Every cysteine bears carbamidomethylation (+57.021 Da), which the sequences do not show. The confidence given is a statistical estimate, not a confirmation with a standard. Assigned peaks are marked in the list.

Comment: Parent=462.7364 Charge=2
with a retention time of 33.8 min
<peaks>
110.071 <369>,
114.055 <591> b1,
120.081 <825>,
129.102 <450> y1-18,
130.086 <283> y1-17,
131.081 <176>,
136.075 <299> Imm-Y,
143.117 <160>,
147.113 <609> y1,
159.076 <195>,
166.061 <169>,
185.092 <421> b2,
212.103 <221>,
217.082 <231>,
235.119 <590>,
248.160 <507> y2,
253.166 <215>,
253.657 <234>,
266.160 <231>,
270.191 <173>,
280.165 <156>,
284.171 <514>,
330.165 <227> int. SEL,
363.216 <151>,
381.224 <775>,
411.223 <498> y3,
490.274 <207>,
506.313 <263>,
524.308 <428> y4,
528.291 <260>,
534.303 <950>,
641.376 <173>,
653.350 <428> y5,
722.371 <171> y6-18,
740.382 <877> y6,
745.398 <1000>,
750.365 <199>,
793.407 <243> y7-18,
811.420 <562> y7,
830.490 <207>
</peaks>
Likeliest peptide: [+42.0106]-AASELYTK
Match probability: 99%
Lower-ranked matches: -
PTMs: acetylation on the N-terminus
Chemical formula: C41H65N9O15
Monoisotopic mass: 923.4600 Da
Precursor mass error: -1.9 ppm
Explained intensity: 43%
Bonds covered: 7 of 7
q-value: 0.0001
Likely also present: LRYTPNIFPHK [z=3] - b2 270.191, y2 284.171, y3 381.224, y4 528.291, b4 534.303, y5 641.376, b6 745.398

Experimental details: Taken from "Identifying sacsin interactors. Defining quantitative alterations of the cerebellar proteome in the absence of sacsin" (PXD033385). Organisms in this study: Homo sapiens and Mus musculus. Cleavage enzyme: trypsin. Precursor fragmentation: HCD.